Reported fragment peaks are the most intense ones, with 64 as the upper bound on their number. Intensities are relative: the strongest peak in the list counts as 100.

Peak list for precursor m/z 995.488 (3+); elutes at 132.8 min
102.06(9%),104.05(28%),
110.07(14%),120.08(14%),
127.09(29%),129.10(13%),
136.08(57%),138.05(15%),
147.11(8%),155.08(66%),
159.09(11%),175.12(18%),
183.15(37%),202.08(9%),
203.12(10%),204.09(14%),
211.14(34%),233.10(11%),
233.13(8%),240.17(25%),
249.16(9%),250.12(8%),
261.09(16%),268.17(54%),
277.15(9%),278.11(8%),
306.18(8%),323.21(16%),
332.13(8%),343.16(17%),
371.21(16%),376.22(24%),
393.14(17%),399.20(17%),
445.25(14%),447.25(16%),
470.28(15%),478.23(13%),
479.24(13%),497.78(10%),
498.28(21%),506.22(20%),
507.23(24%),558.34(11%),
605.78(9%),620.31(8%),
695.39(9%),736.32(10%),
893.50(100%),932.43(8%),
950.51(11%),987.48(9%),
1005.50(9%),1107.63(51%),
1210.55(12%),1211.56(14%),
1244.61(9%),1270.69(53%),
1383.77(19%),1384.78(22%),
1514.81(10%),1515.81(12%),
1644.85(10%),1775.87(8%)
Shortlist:
* GPIMVNSNYYAMEMLYITPTHIQAAR 99%
Modifications: none
Share of listed intensity explained: 71%
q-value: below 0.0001
Protein: Carnitine O-palmitoyltransferase 1, liver isoform (Cpt1a, P97742)
Position in protein: 246-271
Species: Mus musculus
Assignments:
  175.12 y1
  445.25 y4
  695.39 y6
  893.50 y8
  447.25 y8²⁺
  497.78 y9²⁺
  1107.63 y10
  1270.69 y11
  1383.77 y12
  1514.81 y13
  155.08 b2
  268.17 b3
  399.20 b4
  498.28 b5
  1210.55 b11
  127.09 a2
  240.17 a3
  371.21 a4
  470.28 a5
  183.15 internal PI-CO
  202.08 internal NS
  211.14 internal PI
  233.10 internal ME-CO
  249.16 internal LY-CO
  250.12 internal NY-CO
  261.09 internal ME
  277.15 internal LY
  278.11 internal NY
  332.13 internal AME
  102.06 Imm-E
  104.05 Imm-M
  110.07 Imm-H
  136.08 Imm-Y
  1211.56 b11 isotope
  1384.78 y12 isotope
  1515.81 y13 isotope

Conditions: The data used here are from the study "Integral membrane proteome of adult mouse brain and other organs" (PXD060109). Biological source: Mus musculus. Recorded for this sample: genotype: wild type; material: intestine; extract: integral membrane fraction (carbonate-extracted); time: adult. Protein cleavage by trypsin.